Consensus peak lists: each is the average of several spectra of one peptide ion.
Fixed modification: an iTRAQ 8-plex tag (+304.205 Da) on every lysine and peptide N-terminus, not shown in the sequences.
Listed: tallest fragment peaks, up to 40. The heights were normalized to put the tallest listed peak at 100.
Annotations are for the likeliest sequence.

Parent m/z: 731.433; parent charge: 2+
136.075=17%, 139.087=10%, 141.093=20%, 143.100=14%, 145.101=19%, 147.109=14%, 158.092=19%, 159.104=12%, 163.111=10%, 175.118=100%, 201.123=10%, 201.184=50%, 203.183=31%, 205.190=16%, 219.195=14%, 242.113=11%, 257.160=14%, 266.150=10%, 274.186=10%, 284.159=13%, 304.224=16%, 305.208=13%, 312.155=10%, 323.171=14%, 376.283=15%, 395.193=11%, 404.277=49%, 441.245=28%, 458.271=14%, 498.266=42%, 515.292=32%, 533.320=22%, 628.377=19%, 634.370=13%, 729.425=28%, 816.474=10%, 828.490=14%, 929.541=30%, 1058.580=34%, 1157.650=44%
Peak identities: 175.12 is y1, 404.28 is b1, 498.27 is y5-NH3, 1058.58 is y10, 515.29 is y5, 929.54 is y9, 441.25 is y4-NH3, 729.43 is y7, 533.32 is b2, 158.09 is y1-NH3, 628.38 is y6, 376.28 is a1, 458.27 is y4, 828.49 is y8, 257.16 is y2-NH3, 634.37 is b3, 305.21 is tag ion, 284.16 is int PSV, 242.11 is int GPS, 274.19 is y2, 266.15 is int PSV-H2O, 201.12 is int TV, 816.47 is b5-H2O
Best candidate: VETVTLGPSVR
Posterior probability: 99%
Elemental formula: C57[13C]7H112N17[15N]O20 | Explained intensity: 63% | Cleavages seen: 9 of 10

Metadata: Sample source (organism): Arabidopsis thaliana. The fragmentation method was HCD.